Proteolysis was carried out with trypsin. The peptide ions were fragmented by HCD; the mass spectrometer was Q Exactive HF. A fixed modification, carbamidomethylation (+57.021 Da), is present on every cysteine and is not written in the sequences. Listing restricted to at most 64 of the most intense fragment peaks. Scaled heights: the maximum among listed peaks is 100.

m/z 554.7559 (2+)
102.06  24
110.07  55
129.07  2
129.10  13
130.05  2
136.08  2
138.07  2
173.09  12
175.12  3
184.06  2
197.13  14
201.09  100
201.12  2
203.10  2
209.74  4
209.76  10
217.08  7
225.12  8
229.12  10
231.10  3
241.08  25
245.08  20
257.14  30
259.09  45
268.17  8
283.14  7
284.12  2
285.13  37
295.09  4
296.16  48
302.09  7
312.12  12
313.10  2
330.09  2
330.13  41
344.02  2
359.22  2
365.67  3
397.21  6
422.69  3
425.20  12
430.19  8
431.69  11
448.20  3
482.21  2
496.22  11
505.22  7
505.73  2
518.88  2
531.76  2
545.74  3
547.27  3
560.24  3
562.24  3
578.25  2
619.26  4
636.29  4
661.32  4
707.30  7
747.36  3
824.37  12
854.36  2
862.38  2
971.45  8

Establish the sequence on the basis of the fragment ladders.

The precursor ion at m/z 554.7559 carries charge 2+, so its neutral mass is 1107.497 Da.

y series (read from the C-terminus; start 19.018, water plus a proton):
y(n) 547.27: +528.25 = a gap that this step does not resolve
y(n) 661.32: +114.05 = N
y(n) 824.37: +163.05 = Y
y(n) 971.45: +147.08 = F
From: last y ion; to: whole peptide (MH+); difference: 137.05 = H

Beginning at a proton (1.007), read the b ions from the N-terminus:
b2 285.13: +284.12 = possibly F + H (order not shown)
b3 448.20: +163.07 = Y
b4 562.24: +114.04 = N
b5 619.26: +57.02 = G
b6 747.36: +128.10 = K
b7 862.38: +115.02 = D
What is left from the last b ion to MH+ less water: 228.11 = possibly D + L/I, or E + V (order not shown)

Reading, N- to C-terminus: HFYNGKD[gap 228.11] (unresolved stretches are given as masses).

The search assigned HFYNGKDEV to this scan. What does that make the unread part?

228.11: EV, 228.111 by calculation
Calculated mass 1107.499 Da; observed 1107.497 Da.

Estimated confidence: 0.99
Annotation: immonium H (110.07), b2 (285.13), a2 (257.14), immonium E (102.06), y7 (824.37), b8^2+ (496.22), b7^2+ (431.69), y2-H2O (229.12), y8 (971.45), b3-H2O (430.19), y6 (661.32), b5 (619.26), b7-H2O^2+ (422.69), b6 (747.36), b3 (448.20), parent-H2O^2+ (545.74), y5 (547.27), b4 (562.24), b6-NH3^2+ (365.67), immonium Y (136.08), b7 (862.38)